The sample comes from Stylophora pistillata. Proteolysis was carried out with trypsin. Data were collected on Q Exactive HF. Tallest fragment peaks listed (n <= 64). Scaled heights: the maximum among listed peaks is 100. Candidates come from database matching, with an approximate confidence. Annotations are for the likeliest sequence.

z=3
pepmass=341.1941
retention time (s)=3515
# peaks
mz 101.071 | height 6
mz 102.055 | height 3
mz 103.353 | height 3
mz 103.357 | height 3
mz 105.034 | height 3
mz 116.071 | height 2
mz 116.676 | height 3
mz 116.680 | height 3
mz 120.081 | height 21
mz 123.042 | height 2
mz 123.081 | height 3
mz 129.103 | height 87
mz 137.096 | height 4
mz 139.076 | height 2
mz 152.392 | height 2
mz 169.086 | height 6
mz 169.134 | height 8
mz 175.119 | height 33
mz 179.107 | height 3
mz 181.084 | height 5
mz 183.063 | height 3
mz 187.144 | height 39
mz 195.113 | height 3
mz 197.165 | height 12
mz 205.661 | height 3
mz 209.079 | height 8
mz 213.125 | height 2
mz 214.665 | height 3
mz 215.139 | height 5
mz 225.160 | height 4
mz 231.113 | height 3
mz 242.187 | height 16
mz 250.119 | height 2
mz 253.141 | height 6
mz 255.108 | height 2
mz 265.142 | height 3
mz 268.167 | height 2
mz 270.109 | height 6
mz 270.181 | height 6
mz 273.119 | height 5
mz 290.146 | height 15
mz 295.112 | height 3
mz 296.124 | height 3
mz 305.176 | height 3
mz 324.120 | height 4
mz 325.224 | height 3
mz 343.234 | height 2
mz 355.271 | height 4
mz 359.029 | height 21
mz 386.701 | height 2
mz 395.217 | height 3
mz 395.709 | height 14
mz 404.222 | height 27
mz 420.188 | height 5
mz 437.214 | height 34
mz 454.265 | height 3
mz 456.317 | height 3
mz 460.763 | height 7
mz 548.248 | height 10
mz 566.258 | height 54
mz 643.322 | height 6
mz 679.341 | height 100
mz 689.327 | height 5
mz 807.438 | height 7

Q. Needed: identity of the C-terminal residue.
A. Arginine, i.e. R.

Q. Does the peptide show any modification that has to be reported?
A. None to report.

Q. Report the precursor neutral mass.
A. Result 1020.560 Da; calc: (m/z − 1.00728) × 3.

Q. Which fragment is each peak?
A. {"y1 +R": 175.119, "y2 +D": 290.146, "y3 +F": 437.214, "y4 +E": 566.258, "y5 +I": 679.341, "y6 +K": 807.438, "y6^2": 404.222, "y7^2 +L": 460.763, "b2 +TL": 215.139, "b3 +K": 343.234, "b4 +I": 456.317, "y2-NH3": 273.119, "y3-NH3": 420.188, "y4-H2O": 548.248, "y6-H2O^2": 395.217, "y6-NH3^2": 395.709, "b3-H2O": 325.224, "a2": 187.144, "int(LK)": 242.187, "int(LKI)": 355.271, "Imm-E": 102.055, "Imm-F": 120.081}

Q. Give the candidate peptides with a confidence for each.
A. TLKIEFDR
ID confidence: near certain, 99%

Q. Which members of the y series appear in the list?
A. y1, y2, y3, y4, y5, y6 and y7.